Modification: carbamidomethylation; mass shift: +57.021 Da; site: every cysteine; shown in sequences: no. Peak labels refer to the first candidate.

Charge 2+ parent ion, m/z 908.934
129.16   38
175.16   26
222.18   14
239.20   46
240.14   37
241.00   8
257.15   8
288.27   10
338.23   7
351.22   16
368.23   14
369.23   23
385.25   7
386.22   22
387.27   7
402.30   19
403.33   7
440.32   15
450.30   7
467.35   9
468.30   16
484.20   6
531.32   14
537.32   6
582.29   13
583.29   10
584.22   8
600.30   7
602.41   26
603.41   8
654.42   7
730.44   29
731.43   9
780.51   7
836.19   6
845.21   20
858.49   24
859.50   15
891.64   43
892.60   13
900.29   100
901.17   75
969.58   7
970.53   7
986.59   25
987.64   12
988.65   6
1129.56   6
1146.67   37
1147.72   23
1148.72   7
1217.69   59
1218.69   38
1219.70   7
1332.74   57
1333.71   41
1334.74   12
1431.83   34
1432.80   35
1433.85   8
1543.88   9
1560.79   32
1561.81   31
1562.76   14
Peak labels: 175.16 = y1, 239.20 = b2-H2O, 257.15 = b2, 288.27 = y2, 368.23 = b3-H2O, 369.23 = b3-NH3, 385.25 = y3-NH3, 386.22 = b3, 387.27 = b3 isotope, 402.30 = y3, 403.33 = y3 isotope, 467.35 = b4-H2O, 468.30 = b4-NH3, 531.32 = y4, 582.29 = b5-H2O, 600.30 = b5, 602.41 = y5, 603.41 = y5 isotope, 654.42 = b6-NH3, 730.44 = y6, 731.43 = y6 isotope, 836.19 = y14-H2O^2+, 845.21 = y14^2+, 858.49 = y7, 859.50 = y7 isotope, 900.29 = parent-H2O^2+, 969.58 = y8-NH3, 986.59 = y8, 987.64 = y8 isotope, 1129.56 = y9-NH3, 1146.67 = y9, 1147.72 = y9 isotope, 1217.69 = y10, 1218.69 = y10 isotope, 1332.74 = y11, 1333.71 = y11 isotope, 1431.83 = y12, 1432.80 = y12 isotope, 1560.79 = y13, 1561.81 = y13 isotope
Interpretation: QKEVDACQQQAENLR (0.99)
Modifications: only the fixed ones
Monoisotopic mass: 1815.8534 Da
Intensity explained: 71%
Backbone bonds with an ion: 14 of 14
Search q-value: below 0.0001
Species: Toxoplasma gondii
Observed mass: 1815.853 Da
Order taken from the database: none

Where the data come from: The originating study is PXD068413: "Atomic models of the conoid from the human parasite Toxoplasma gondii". The analysed material came from Toxoplasma gondii. Proteolysis: trypsin. Acquired on Orbitrap Eclipse. MS2 resolution: low (0.5 m/z tolerance).